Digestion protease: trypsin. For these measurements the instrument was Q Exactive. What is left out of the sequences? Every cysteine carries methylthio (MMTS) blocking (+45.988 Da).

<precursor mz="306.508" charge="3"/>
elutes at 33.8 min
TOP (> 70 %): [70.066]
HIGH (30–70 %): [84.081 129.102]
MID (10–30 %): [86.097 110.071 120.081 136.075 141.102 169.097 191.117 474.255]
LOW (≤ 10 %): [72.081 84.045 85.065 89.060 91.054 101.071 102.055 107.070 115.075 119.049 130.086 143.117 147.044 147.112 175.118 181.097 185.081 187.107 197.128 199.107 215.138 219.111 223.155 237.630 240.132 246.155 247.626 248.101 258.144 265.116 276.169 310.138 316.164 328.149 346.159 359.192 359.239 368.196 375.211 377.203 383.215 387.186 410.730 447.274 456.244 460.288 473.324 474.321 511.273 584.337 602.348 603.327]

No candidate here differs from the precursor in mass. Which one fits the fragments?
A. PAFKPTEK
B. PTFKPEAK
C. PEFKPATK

A, that is, PAFKPTEK. Matching b and y ions: 9 for A, 3 for B and 2 for C.

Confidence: very high, 99%
Peak assignments:
- immonium P, 70.066
- immonium E-H2O, 84.045
- immonium K-NH3, 84.081
- immonium E, 102.055
- immonium F, 120.081
- y(1)-H2O, 129.102
- y(1)-NH3, 130.086
- a(2), 141.102
- y(1), 147.112
- b(2), 169.097
- int. PT-H2O, 181.097
- int. AF-CO, 191.117
- int. PT, 199.107
- int. AF, 219.111
- y(4) 2+, 237.630
- y(2)-H2O, 258.144
- int. FK, 276.169
- int. PTE-H2O, 310.138
- b(3), 316.164
- int. PTE, 328.149
- y(3)-H2O, 359.192
- y(6) 2+, 375.211
- y(3), 377.203
- y(7) 2+, 410.730
- y(4)-H2O, 456.244
- y(4), 474.255
- y(5)-H2O, 584.337
- y(5), 602.348